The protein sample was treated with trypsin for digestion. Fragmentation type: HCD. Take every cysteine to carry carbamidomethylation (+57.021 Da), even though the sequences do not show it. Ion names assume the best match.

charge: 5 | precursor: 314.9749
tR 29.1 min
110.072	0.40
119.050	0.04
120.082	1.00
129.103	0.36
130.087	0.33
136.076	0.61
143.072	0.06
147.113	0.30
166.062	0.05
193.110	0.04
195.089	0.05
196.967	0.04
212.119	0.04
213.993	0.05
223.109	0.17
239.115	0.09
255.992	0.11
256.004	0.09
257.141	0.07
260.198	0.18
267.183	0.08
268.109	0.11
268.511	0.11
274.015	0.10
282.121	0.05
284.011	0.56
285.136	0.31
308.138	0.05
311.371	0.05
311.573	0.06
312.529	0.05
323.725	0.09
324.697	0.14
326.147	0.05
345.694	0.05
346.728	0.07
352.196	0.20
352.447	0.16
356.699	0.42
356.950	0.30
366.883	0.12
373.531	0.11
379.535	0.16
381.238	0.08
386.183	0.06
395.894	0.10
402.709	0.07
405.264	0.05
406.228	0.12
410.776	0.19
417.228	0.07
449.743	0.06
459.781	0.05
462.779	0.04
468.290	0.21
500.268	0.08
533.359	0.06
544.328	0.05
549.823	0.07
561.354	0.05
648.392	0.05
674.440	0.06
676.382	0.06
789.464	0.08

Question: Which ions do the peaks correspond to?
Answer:
120.082	imm. F
136.076	imm. Y
110.072	imm. H
129.103	y1-H2O
130.087	y1-NH3
285.136	b2
147.113	y1
468.290	y7^2
410.776	y6^2
260.198	y2
366.883	y8^3
395.894	y9^3
239.115	int. HT
346.728	y5^2
257.141	a2
549.823	y8^2
143.072	b2^2
311.573	precursor-NH3^5
386.183	b3
459.781	y7-NH3^2
312.529	y7^3
561.354	int. KRYI
308.138	int. HTS-H2O
326.147	int. HTS
311.371	precursor-H2O^5

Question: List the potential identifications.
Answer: FHTSYDKRYIIK (confidence 99%)